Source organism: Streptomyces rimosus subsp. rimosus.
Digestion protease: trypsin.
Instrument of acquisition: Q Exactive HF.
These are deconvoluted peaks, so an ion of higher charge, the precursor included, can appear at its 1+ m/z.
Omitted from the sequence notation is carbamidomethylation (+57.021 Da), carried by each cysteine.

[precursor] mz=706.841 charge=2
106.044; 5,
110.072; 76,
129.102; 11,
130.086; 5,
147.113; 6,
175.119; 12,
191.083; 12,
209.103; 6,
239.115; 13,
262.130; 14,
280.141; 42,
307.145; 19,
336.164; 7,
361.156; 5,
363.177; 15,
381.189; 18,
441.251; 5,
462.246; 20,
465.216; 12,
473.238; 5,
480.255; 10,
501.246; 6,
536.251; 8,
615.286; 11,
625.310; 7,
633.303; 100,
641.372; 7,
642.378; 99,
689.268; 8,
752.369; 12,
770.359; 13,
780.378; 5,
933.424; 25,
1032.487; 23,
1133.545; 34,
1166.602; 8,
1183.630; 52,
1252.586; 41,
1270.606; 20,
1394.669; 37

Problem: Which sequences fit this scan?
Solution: AAHTVYHPAGTCK
Conf.: 0.99

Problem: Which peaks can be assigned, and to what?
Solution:
* 633.303 = y6
* 110.072 = Imm-H
* 280.141 = b3
* 1252.586 = y11-18
* 1133.545 = y10
* 933.424 = y8
* 1032.487 = y9
* 1270.606 = y11
* 462.246 = b5-18
* 307.145 = y2
* 381.189 = b4
* 363.177 = b4-18
* 262.130 = b3-18
* 239.115 = int HT
* 770.359 = y7
* 465.216 = y4
* 129.102 = y1-18
* 615.286 = y6-18
* 480.255 = b5
* 536.251 = y5
* 625.310 = b6-18
* 147.113 = y1
* 501.246 = int HTVY
* 209.103 = int AH
* 780.378 = b7
* 130.086 = y1-17

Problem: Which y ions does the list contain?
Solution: y1, y2, y4, y5, y6, y7, y8, y9, y10 and y11.

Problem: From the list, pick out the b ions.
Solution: b3, b4, b5 and b7.

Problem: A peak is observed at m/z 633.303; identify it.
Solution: Peak at m/z 633.303, assigned y6: the last 6 residues (PAGTCK), charge 1+.